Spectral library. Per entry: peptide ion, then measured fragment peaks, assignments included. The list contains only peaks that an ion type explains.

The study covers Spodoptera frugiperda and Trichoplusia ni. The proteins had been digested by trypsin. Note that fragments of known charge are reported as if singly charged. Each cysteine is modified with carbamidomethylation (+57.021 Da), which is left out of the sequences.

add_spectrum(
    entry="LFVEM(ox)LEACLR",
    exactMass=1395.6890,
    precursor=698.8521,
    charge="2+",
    mass_to_charge=[120.081,133.043,158.093,175.119,201.123,215.139,219.149,229.118,233.165,243.134,247.145,259.074,261.160,277.086,288.203,360.229,431.208,448.234,519.272,630.297,648.313,761.397,844.434,908.433,973.476,1019.461,1037.475,1072.544,1136.541,1219.615],
    rel_int=[79.0,3.1,4.2,30.8,19.4,3.0,16.3,15.4,100.0,6.9,7.9,9.6,98.5,7.7,7.7,6.5,4.0,12.9,47.2,6.3,46.2,44.9,43.6,19.8,74.2,4.4,23.3,56.1,12.5,4.6],
    label=["Imm-F","Imm-C(cam)","y1-NH3","y1","int(VE-CO)","int(LE-CO)","int(FV-CO)","int(VE)","a2","int(LE)","int(FV)","int(EM(ox)-H2O)","b2","int(EM(ox))","y2","b3","y3-NH3","y3","y4","y5-H2O","y5","y6","y7-CH4SO","y7","y8-CH4SO","y8-H2O","y8","y9-CH4SO","y9","y10-CH4SO"]
)
Certainty: confident

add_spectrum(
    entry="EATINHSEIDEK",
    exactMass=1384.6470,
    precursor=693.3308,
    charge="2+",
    mass_to_charge=[110.072,129.102,130.086,147.113,173.092,183.077,187.144,201.087,215.139,217.082,224.115,225.099,245.077,252.109,258.145,276.156,284.124,302.135,339.143,354.139,391.182,397.208,467.225,468.184,504.267,633.309,638.327,648.308,666.318,720.341,735.337,753.350,839.388,857.400,864.382,882.394,954.418,971.442,977.463,1084.526,1092.491,1110.507,1185.576,1385.657],
    rel_int=[24.1,65.6,41.7,55.2,32.3,20.6,21.9,31.3,7.8,7.5,5.4,7.0,5.3,19.7,100.0,71.2,45.4,29.7,6.2,5.4,23.7,8.8,5.4,12.3,13.6,9.5,7.4,11.0,10.1,34.6,9.9,6.1,7.8,32.9,18.8,10.1,15.1,47.1,6.4,15.4,18.8,15.7,18.4,9.5],
    label=["Imm-H","y1-H2O","y1-NH3","y1","a2","b2-H2O","int(TI-CO)","b2","int(TI)","int(SE)","int(NH-CO)","int(HS)","int(DE)","int(NH)","y2-H2O","y2","b3-H2O","b3","int(NHS)","int(HSE)","y3","b4-H2O","int(HSEI)","int(NHSE)","y4","y5","a6","b6-H2O","b6","y6","b7-H2O","b7","y7-H2O","y7","b8-H2O","b8","y8-NH3","y8","b9-H2O","y9","b10-H2O","b10","y10","parent"]
)
Certainty: confident

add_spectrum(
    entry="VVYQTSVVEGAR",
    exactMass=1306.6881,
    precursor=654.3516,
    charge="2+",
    mass_to_charge=[136.076,158.092,171.149,175.119,199.144,212.103,230.113,286.149,292.129,303.177,362.207,375.166,391.197,393.176,415.194,432.220,514.263,531.289,630.356,717.388,800.425,818.436,928.484,929.470,946.494,1091.543,1109.558,1208.625],
    rel_int=[100.0,4.6,75.2,24.0,42.4,4.1,4.5,2.8,33.6,24.6,3.5,3.2,3.0,5.3,4.5,14.6,2.6,25.7,15.1,42.6,6.4,90.7,14.5,18.2,32.5,7.2,56.5,3.4],
    label=["Imm-Y","y1-NH3","a2","y1","b2","int(QT-H2O)","int(QT)","y3-NH3","int(YQ)","y3","b3","int(YQT-H2O)","int(VYQ)","int(YQT)","y4-NH3","y4","y5-NH3","y5","y6","y7","y8-H2O","y8","y9-H2O","y9-NH3","y9","y10-H2O","y10","y11"]
)
Certainty: confident

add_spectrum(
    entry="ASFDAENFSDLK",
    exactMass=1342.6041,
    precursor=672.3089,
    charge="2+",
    mass_to_charge=[120.081,129.102,130.087,131.082,141.066,147.113,159.077,187.071,201.087,207.113,217.098,234.124,235.108,244.093,260.197,262.119,263.103,288.135,315.130,316.115,332.124,334.140,350.135,375.224,403.161,421.173,430.156,464.174,609.325,706.344,723.370,834.396,852.410,923.446,1021.453,1038.474,1185.543],
    rel_int=[100.0,22.1,19.5,13.0,2.1,32.1,16.6,3.4,3.4,18.8,6.4,2.6,12.7,2.9,18.2,2.4,16.8,6.9,2.6,2.3,2.4,3.7,11.3,16.2,2.5,3.6,3.0,3.4,8.3,2.3,14.4,4.2,11.6,18.6,2.2,20.3,3.8],
    label=["Imm-F","y1-H2O","y1-NH3","a2","b2-H2O","y1","b2","int(DA)","int(AE)","int(SF-CO)","int(SF-H2O)","int(NF-CO)","int(SF)","int(EN)","y2","int(NF)","int(FD)","b3-H2O","int(AEN)","int(DAE)","int(SFD-H2O)","int(FDA)","int(SFD)","y3","b4-H2O","b4","int(DAEN)","int(NFSD)","y5","y6-NH3","y6","y7-H2O","y7","y8","y9-NH3","y9","y10"]
)
Certainty: confident

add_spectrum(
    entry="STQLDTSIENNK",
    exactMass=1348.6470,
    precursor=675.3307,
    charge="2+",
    mass_to_charge=[129.102,130.086,147.113,161.092,171.076,189.087,244.129,261.156,299.135,317.145,357.177,358.172,375.195,486.231,504.243,617.327,704.357,805.405,903.409,920.431,1033.516,1143.567,1144.546],
    rel_int=[83.5,29.1,61.0,37.5,100.0,43.6,14.6,35.6,70.1,34.3,13.5,24.7,45.4,21.4,57.0,26.7,40.1,49.9,14.8,83.2,53.9,29.9,13.7],
    label=["y1-H2O","y1-NH3","y1","a2","b2-H2O","b2","y2-NH3","y2","b3-H2O","b3","int(QLD)","y3-NH3","y3","y4-H2O","y4","y5","y6","y7","y8-NH3","y8","y9","y10-H2O","y10-NH3"]
)
Certainty: confident